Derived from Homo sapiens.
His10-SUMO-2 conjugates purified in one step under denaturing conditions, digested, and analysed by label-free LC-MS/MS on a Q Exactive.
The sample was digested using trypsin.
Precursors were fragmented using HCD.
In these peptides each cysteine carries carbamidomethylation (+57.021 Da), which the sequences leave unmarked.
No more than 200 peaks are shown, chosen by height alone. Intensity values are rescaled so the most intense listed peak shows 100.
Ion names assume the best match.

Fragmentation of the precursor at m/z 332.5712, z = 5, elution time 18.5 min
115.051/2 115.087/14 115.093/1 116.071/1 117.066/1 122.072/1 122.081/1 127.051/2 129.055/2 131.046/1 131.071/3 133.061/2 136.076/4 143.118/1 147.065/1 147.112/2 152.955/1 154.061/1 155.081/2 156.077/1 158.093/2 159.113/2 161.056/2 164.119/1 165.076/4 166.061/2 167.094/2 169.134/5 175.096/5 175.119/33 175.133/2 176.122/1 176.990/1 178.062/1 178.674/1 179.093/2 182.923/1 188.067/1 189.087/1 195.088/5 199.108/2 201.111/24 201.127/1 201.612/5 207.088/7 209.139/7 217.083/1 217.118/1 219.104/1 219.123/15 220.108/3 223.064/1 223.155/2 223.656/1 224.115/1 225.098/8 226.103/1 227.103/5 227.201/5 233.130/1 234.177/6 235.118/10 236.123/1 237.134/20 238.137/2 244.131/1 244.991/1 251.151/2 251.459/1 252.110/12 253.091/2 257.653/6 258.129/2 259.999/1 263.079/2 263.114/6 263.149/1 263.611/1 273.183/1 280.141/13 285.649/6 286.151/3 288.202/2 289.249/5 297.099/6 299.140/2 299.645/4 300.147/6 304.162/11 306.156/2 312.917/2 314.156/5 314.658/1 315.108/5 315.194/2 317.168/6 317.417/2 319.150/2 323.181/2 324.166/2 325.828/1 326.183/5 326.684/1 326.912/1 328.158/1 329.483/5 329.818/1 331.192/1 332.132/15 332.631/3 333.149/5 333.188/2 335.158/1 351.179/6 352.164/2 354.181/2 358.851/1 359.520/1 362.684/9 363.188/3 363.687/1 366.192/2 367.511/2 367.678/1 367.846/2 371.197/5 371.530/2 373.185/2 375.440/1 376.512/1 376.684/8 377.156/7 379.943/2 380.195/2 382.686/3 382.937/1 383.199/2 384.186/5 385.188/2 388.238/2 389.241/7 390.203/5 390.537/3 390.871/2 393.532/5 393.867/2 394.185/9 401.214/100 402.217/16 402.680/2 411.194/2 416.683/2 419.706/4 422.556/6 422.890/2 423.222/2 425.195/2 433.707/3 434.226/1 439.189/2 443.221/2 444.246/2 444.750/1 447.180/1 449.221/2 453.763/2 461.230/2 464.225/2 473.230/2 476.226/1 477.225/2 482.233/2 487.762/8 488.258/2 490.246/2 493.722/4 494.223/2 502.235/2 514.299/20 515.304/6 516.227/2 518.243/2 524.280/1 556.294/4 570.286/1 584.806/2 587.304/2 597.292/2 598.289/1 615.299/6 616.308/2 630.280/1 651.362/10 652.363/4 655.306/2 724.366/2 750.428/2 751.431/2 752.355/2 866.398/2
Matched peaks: y1 +R (175.119) | y2 +E (304.162) | y3 +P (401.214) | y3++ (201.111) | y4 +L (514.299) | y4++ (257.653) | y5 +H (651.362) | y5++ (326.183) | y6 +V (750.428) | y7++ +H (444.246) | y8++ +S (487.762) | y9++ +H (556.294) | y9+++ (371.197) | y10++ +G (584.806) | y10+++ (390.203) | y11+++ +P (422.556) | b2 +(+43.01)-VH (280.141) | b3 +N (394.185) | y1-NH3 (158.093) | y2-H2O (286.151) | y3-H2O (383.199) | y3-NH3 (384.186) | b3-NH3 (377.156) | b4-H2O (473.230) | a1 (115.087) | a3 (366.192) | int. PG (155.081) | int. GH-CO (167.094) | int. GH (195.088) | int. PE-CO (199.108) | int. HS-H2O (207.088) | int. HV-CO (209.139) | int. HL-CO (223.155) | int. HN-CO (224.115) | int. HS (225.098) | int. PE (227.103) | int. HV (237.134) | int. HL (251.151) | int. HN (252.110) | int. SHV-H2O (306.156) | int. SHV (324.166) | int. PGHSHV (615.299) | y1 isotope (176.122) | y3++ isotope (201.612) | int. HS isotope (226.103) | int. HV isotope (238.137) | y5++ isotope (326.684) | y9+++ isotope (371.530) | y3-NH3 isotope (385.188) | y10+++ isotope (390.537) | y10+++ 2nd isotope (390.871) | y3 isotope (402.217) | y11+++ isotope (422.890) | y11+++ 2nd isotope (423.222) | y7++ isotope (444.750) | y4 isotope (515.304) | int. PGHSHV isotope (616.308) | y5 isotope (652.363) | y6 isotope (751.431)
Proposed peptide: (+43.01)-VHNPGHSHVHLPER
Probability: 0.99
PTMs: carbamylation on the N-terminus; Calculated monoisotopic mass: 1657.8186 Da; Mass error: +0.6 ppm; Share of listed intensity explained: 56%; Protein match: Zinc transporter ZIP10 (SLC39A10, Q9ULF5); Protein positions: 272-285; Protein's organism: Homo sapiens